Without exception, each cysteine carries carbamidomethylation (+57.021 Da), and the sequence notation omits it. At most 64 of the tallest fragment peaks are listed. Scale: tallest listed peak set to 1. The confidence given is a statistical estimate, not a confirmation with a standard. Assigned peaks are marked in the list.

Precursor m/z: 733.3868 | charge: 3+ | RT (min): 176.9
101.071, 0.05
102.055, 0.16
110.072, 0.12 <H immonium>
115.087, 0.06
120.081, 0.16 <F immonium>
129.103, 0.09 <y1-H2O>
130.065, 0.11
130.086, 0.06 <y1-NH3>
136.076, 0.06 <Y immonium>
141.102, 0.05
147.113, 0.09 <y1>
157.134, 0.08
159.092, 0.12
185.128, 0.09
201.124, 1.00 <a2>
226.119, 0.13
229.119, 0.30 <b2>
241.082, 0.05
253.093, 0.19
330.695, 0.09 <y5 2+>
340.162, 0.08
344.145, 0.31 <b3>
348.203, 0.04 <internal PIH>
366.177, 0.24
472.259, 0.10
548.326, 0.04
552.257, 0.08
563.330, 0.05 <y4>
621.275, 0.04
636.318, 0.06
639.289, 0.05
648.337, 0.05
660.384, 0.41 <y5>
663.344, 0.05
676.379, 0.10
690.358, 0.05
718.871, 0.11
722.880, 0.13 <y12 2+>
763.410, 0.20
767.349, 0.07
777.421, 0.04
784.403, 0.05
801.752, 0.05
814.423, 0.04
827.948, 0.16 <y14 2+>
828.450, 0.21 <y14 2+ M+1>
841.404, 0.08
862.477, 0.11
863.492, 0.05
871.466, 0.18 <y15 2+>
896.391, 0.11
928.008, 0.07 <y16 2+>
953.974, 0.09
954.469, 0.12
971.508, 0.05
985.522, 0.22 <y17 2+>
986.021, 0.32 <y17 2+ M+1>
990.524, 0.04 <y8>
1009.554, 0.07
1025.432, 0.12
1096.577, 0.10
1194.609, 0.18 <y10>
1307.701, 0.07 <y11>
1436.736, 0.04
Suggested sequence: DIDLSPIHIGFGCIPPRYK, very high
Chemical formula: C101H156N26O27S
Calculated mass: 2197.1354 Da
Explained intensity: 55%
Bond coverage: 11 of 18
Protein: Cytochrome P450 2E1 (CYP2E1, P05181)
Location: 468-486
Organism: Homo sapiens
Neutral mass: 2197.139 Da
Stretches of unproven order: D1-I2, P6-I7, G10-F11, G12-I14, P16-Y18

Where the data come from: Source organism: Homo sapiens. Recorded for this sample: method: Q Exactive, LC-MS/MS. Digest: trypsin. The peptide ions were fragmented by HCD.